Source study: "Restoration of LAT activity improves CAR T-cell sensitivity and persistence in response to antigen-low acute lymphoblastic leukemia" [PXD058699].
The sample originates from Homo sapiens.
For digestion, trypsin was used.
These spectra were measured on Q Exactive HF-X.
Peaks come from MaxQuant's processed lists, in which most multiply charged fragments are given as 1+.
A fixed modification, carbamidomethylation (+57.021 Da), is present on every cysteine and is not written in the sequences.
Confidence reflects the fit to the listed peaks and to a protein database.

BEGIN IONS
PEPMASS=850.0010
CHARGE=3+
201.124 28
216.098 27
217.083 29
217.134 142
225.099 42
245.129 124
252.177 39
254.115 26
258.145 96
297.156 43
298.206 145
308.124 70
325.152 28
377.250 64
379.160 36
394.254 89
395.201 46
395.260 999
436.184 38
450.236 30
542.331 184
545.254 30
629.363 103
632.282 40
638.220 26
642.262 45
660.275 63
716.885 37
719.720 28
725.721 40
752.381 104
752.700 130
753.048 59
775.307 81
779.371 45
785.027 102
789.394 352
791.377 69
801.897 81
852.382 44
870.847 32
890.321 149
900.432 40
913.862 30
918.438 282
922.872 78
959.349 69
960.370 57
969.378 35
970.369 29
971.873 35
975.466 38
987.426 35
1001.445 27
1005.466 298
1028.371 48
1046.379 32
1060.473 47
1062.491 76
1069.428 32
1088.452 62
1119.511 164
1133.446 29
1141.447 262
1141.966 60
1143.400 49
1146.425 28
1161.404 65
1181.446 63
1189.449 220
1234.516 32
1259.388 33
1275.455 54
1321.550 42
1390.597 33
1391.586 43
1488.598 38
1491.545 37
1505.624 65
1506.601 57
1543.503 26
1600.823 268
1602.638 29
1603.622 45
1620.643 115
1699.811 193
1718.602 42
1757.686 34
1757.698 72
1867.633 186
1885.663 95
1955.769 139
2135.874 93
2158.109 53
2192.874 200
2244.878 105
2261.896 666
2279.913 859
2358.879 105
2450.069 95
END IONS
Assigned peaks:
mz,ion
298.21,y2 +FK(+4)
395.26,y3 +P
542.33,y4 +F
629.36,y5 +S
789.39,y6 +C
395.20,y6^2
918.44,y7 +E
1005.47,y8 +S
1119.51,y9 +N
1234.52,y10 +D
1321.55,y11 +S
1603.62,y13 +DS(ph)
1718.60,y14 +D
971.87,y16^2 +SH
1189.45,y20^2
258.15,b3 +AVS
377.25,y3-H2O
900.43,y7-H2O
1390.60,y12-H3PO4
1505.62,y13-H3PO4
1620.64,y14-H3PO4
1757.70,y15-H3PO4
922.87,y16-H3PO4^2
2135.87,y18-H3PO4
2192.87,y19-H3PO4
2279.91,y20-H3PO4
297.16,b4-H2O
1028.37,b19-H3PO4^2
216.10,internal QS
217.08,internal SE
217.13,internal FP-CO
225.10,internal SH
245.13,internal FP
308.12,internal SGY
379.16,internal YQS
436.18,internal SGYQ
Best match: AVSGYQSHDDS(ph)SDNSECSFPFK(+4) (favoured, 75%) / AVSGYQSHDDSS(ph)DNSECSFPFK(+4) (outside chance, 20%)
From protein: Zinc finger MYM-type protein 2 (ZMYM2, Q9UBW7)
Organism: Homo sapiens
Measured neutral mass: 2546.981 Da